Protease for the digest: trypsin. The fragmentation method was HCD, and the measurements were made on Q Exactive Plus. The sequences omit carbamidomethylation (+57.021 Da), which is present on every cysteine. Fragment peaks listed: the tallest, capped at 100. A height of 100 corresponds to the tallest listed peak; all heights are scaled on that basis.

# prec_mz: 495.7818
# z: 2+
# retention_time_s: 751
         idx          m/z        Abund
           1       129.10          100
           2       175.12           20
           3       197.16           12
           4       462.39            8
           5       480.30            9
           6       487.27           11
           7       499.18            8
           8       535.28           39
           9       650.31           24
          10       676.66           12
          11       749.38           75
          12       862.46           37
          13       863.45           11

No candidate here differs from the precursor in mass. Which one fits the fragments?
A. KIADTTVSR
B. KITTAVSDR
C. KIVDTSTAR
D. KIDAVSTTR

It's C: KIVDTSTAR. Compare the matched b and y ions: 3 for A, 3 for B, 5 for C and 3 for D.

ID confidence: 99%
Peaks accounted for: 175.12 [y1] | 535.28 [y5] | 650.31 [y6] | 749.38 [y7] | 862.46 [y8] | 487.27 [parent-NH3++]